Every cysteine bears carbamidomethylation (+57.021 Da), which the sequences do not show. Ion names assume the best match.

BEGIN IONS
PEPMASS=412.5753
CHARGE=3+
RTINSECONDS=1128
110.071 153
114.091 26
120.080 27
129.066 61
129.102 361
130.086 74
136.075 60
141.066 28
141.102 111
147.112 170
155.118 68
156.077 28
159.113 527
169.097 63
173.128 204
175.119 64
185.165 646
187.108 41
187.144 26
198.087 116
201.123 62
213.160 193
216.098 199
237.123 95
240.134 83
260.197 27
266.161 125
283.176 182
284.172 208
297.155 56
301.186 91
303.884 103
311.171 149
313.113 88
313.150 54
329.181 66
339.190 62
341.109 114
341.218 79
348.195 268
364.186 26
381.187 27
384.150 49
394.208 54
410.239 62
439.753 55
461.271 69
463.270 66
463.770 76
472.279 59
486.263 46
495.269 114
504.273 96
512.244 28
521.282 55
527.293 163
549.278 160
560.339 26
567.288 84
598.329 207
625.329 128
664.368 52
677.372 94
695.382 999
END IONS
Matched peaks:
147.112,y1 +K
284.172,y2 +H
527.293,y5 +GSV
598.329,y6 +A
695.382,y7 +P
348.195,y7(2+)
213.160,b2 +VI
341.218,b4 +AG
129.102,y1-H2O
130.086,y1-NH3
266.161,y2-H2O
677.372,y7-H2O
339.190,y7-H2O(2+)
410.239,b5-H2O
185.165,a2
129.066,internal AG
141.102,internal PA-CO
159.113,internal SV-CO
169.097,internal PA
173.128,internal SI-CO
187.108,internal SV
198.087,internal AGS-H2O
201.123,internal SI
216.098,internal AGS
313.150,internal PAGS
329.181,internal IAGS
381.187,internal GSVH
549.278,internal PAGSVH
110.071,immonium H
Proposed peptide: VIAGSIPAGSVHK (very strong, 99%)
Modified residues: none
Chemical formula: C55H94N16O16
Error: +0.6 ppm
Cleavages seen: 7 of 12
Protein: Xin actin-binding repeat-containing protein 1 (XIRP1, Q702N8)
Residues: 715-727
Organism: Homo sapiens

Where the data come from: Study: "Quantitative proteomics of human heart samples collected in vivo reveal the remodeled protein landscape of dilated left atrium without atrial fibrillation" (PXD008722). Species: Homo sapiens. Conditions of this sample: material: right atrium biopsy; clinical group: mitral valve regurgitation; fraction: 8. Cleaved with trypsin. Measured on Q Exactive (HCD).